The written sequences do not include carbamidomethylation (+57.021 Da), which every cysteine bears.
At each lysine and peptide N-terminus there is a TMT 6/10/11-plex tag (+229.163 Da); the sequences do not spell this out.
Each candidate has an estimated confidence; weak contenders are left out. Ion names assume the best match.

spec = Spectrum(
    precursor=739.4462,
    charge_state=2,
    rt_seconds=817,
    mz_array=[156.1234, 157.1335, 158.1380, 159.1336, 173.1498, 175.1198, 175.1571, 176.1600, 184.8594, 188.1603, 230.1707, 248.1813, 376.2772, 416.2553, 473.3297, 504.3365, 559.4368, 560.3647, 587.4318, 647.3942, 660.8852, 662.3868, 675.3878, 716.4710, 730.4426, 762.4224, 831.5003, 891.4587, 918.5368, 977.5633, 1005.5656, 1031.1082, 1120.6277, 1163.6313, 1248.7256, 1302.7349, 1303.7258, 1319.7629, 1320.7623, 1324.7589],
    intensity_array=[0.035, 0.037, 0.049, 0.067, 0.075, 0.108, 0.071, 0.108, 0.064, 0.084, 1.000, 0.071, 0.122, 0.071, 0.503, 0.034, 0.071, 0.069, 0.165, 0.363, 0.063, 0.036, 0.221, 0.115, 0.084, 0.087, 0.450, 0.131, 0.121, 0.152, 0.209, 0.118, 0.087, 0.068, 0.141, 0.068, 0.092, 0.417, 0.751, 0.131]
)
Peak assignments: y1 +K (376.2772); y2 +P (473.3297); y3 +S (560.3647); y4 +S (647.3942); y5 +D (762.4224); y6 +E (891.4587); b1 +K (587.4318); b2 +E (716.4710); b3 +D (831.5003); b4 +S (918.5368); b5 +S (1005.5656); a1 (559.4368); prec-H2O 2+ (730.4426); intact tag (230.1707)
Putative peptide: KEDSSPK (99%)
Modified residues: only the fixed ones
Calculated mass: 1476.8756 Da
Error: +1.5 ppm
Explained intensity: 52%
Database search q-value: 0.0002
Protein's organism: Homo sapiens
Order not fixed by the main ion series: none

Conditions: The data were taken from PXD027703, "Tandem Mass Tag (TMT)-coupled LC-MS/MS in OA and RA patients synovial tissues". The material is from Homo sapiens. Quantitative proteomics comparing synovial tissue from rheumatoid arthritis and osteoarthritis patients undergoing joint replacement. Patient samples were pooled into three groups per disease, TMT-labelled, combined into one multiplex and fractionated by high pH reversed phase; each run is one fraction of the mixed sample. Sample details: run type: fraction series; material: synovial tissue; mixed groups: rheumatoid arthritis pools and osteoarthritis pools; extract: high pH reversed-phase peptide fraction. Digested with trypsin. Recorded with HCD fragmentation (instrument: Q Exactive).